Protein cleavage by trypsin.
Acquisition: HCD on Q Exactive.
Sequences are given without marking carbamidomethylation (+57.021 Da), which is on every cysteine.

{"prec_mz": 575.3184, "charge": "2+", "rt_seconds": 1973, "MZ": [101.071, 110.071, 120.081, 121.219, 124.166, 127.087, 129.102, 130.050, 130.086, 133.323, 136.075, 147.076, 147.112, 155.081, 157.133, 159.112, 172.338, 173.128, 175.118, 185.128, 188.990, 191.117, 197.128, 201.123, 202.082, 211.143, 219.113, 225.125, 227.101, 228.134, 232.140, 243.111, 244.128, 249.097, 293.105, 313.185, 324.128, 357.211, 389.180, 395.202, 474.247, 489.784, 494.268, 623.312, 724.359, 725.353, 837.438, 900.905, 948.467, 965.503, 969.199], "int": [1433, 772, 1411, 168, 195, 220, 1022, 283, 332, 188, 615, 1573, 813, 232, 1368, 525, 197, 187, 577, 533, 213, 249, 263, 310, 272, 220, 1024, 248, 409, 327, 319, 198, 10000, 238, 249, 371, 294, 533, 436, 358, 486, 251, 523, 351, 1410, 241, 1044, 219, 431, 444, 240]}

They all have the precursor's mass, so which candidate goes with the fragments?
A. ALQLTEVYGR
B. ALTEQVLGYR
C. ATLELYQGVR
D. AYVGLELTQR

ALQLTEVYGR, labeled A.

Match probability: 0.99
Fragment matches: 101.071 immonium Q, 136.075 immonium Y, 157.133 a2, 175.118 y1, 185.128 b2, 232.140 y2, 313.185 b3, 395.202 y3, 474.247 y8-H2O++, 494.268 y4, 623.312 y5, 724.359 y6, 837.438 y7, 948.467 y8-NH3, 965.503 y8